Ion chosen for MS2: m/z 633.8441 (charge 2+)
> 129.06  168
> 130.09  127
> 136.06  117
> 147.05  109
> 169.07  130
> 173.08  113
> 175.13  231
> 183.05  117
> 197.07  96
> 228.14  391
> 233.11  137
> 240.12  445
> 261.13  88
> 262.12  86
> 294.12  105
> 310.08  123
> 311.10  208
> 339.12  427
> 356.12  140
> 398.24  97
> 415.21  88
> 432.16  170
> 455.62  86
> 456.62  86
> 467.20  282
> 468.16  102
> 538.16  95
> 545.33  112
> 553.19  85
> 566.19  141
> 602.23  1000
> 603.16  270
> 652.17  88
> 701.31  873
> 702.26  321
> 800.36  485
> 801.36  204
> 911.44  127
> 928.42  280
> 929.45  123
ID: [Ammonia-loss]-QQVQVVGLQER
ID confidence: secure
Other contenders: -
Chemical formula: C54H91N17O18 | Monoisotopic mass: 1265.6728 Da | Protein: Kinesin-like protein KIF2A (Kif2a, Q9WV63) | Residues: 391-401 | Species: Rattus norvegicus
Explained peaks:
175.13	y1
240.12	b2
311.10	a3
339.12	b3
415.21	y3-NH3
432.16	y3
467.20	b4
468.16	b4+i
545.33	y4
566.19	b5
602.23	y5
603.16	y5+i
701.31	y6
702.26	y6+i
800.36	y7
801.36	y7+i
911.44	y8-NH3
928.42	y8
929.45	y8+i

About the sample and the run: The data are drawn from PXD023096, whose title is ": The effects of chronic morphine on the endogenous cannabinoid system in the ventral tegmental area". The specimen is from Rattus norvegicus. Ventral tegmental area tissue was lysed in RIPA buffer; 100 µg protein was run on SDS-PAGE, each lane cut into 7 slices, in-gel trypsin digested and C18 desalted. NanoLC-ESI-MS/MS in positive mode on an Orbitrap Fusion Lumos; label-free quantification in Progenesis QI. Instrument = Orbitrap Fusion Lumos. The fragment scans are low resolution (about ±0.5 m/z).